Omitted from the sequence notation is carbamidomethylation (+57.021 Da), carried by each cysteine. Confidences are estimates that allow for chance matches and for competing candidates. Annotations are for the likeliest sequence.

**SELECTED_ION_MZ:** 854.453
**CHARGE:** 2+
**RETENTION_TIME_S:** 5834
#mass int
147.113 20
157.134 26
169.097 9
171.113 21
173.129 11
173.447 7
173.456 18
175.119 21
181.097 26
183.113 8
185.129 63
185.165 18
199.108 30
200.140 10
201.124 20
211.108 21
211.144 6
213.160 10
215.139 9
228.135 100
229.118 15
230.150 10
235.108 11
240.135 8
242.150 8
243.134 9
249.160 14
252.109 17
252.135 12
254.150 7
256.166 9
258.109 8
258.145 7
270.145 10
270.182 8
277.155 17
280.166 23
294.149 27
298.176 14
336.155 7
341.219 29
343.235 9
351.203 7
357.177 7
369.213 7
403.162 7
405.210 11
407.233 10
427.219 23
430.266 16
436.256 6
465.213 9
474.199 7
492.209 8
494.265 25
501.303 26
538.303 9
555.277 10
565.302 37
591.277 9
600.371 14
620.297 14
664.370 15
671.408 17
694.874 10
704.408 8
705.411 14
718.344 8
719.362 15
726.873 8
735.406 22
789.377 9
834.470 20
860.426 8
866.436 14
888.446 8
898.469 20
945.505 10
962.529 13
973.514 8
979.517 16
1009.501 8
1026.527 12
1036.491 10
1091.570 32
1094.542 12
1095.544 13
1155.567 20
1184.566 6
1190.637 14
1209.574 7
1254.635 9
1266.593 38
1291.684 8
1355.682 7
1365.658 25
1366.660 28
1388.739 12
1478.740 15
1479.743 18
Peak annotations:
mz,ion
147.113,y1 +K
294.149,y2 +M[Oxidation]
407.233,y3 +L
494.265,y4 +S
565.302,y5 +A
664.370,y6 +V
735.406,y7 +A
898.469,y8 +Y
1026.527,y9 +Q
1155.567,y10 +E
1254.635,y11 +V
1355.682,y12 +T
726.873,y13 2+ +P
185.129,b2 +LA
256.166,b3 +A
230.150,y2-CH4SO
343.235,y3-CH4SO
430.266,y4-CH4SO
501.303,y5-CH4SO
600.371,y6-CH4SO
671.408,y7-CH4SO
834.470,y8-CH4SO
962.529,y9-CH4SO
1009.501,y9-NH3
1091.570,y10-CH4SO
1190.637,y11-CH4SO
1291.684,y12-CH4SO
1388.739,y13-CH4SO
694.874,y13-CH4SO 2+
436.256,b5-H2O
157.134,a2
240.135,internal AAP
242.150,internal AVA
252.135,internal APT-H2O
258.145,internal VAS
270.145,internal APT
280.166,internal PTV-H2O
298.176,internal PTV
357.177,internal VEQ
369.213,internal APTV
405.210,internal YAVA
427.219,internal PTVE
492.209,internal EQYA
555.277,internal PTVEQ
718.344,internal PTVEQY
Best match: LAAPTVEQYAVASLM[Oxidation]K (almost certain)
Modified residues: oxidation on M15; Calculated monoisotopic mass: 1706.8913 Da; Matched intensity: 46%; Cleavages seen: 14 of 15; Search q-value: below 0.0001; Residues whose order the peaks leave open: L1-A2

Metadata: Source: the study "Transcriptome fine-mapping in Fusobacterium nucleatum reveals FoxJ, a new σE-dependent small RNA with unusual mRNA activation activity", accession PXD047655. Species: Fusobacterium nucleatum subsp. nucleatum ATCC 23726. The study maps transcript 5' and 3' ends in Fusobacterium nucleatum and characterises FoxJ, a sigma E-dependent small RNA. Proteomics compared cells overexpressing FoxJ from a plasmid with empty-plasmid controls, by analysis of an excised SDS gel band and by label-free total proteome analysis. The sample: strain: ATCC 23726; material: cells; genome: NZ_CP028109.1. The protease used was trypsin. Fragmentation: HCD; instrument: Orbitrap Fusion.